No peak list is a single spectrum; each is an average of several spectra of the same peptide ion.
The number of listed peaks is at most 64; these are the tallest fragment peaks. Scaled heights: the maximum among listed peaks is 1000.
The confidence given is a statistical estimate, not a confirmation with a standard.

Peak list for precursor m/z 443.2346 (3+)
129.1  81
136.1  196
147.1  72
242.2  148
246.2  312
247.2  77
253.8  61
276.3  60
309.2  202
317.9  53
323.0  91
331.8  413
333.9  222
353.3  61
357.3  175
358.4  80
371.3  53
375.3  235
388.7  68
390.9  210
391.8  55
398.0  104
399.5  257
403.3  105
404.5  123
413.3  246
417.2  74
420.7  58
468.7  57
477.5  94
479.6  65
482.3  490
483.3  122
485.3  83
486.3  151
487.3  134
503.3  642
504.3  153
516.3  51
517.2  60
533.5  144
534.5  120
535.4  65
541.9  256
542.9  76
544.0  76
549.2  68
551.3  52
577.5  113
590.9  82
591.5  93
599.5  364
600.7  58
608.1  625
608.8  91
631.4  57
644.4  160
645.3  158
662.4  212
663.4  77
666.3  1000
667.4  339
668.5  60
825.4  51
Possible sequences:
1) LKEYQYQEVK, probability 99%
Molecular formula: C61H94N14O19
Monoisotopic mass: 1326.6820 Da
Bonds covered: 9 of 9
Protein match: Threonine--tRNA ligase (thrS, P0A8M3)
Residues: 285-294
Residues whose order the peaks leave open: none
Fragment annotation: y(1)-H2O = 129.1, imm Y = 136.1, y(1) = 147.1, b(2) = 242.2, y(2) = 246.2, b(5)²⁺ = 331.8, y(5)²⁺ = 333.9, b(3)-H2O = 353.3, b(3) = 371.3, y(3) = 375.3, y(6)-H2O²⁺ = 388.7, y(6)²⁺ = 398.0, b(6)²⁺ = 413.3, b(7)²⁺ = 477.5, y(4)-H2O = 485.3, y(4)-NH3 = 486.3, y(4) = 503.3, y(4)+i = 504.3, b(4)-H2O = 516.3, b(4)-NH3 = 517.2, b(8)²⁺ = 541.9, y(8)²⁺ = 544.0, b(9)²⁺ = 591.5, y(9)²⁺ = 608.1, b(5)-H2O = 644.4, b(5) = 662.4, b(5)+i = 663.4, y(5) = 666.3, y(5)+i = 667.4, b(6) = 825.4

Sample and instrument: Source organism: Escherichia coli. Fragmentation type: CID. Fragments were measured at unit resolution, so match them within 0.5 m/z.